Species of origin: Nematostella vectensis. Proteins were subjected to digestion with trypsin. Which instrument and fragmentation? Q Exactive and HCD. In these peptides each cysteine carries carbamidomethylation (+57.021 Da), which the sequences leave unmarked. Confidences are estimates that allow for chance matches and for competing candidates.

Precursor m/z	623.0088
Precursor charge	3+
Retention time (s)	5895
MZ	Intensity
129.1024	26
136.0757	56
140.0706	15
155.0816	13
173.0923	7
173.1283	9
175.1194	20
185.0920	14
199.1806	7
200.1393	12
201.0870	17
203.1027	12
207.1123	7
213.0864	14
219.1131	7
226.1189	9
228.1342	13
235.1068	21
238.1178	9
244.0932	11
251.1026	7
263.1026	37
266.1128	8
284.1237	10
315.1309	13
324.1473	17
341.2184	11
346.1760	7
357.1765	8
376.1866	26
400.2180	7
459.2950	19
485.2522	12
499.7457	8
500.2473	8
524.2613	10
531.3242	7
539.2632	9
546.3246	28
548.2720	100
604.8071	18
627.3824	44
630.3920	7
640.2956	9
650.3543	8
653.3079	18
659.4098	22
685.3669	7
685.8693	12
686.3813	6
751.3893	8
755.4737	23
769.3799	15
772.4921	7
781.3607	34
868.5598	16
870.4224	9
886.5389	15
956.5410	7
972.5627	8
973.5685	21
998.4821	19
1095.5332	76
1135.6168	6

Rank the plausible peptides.
HWSLEQLSNLISPSKK
How sure: very strong
Lower-ranked matches: none close

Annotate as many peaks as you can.
548.2720 = b9 2+, 1095.5332 = b9, 781.3607 = b6, 546.3246 = y5, 129.1024 = y1-H2O, 755.4737 = y7-NH3, 659.4098 = y6, 973.5685 = y9, 459.2950 = y4, 653.3079 = b5, 604.8071 = b10 2+, 324.1473 = b2, 886.5389 = y8, 341.2184 = NLI internal, 524.2613 = b4, 539.2632 = b9-H2O 2+, 772.4921 = y7, 400.2180 = SPSK internal, 956.5410 = y9-NH3
Further peaks fit a co-eluting peptide: ETAENLLPGATFHYFR [z=3] - 175.1194 = y1, 485.2522 = y3, 769.3799 = y5, 870.4224 = y6, 998.4821 = y8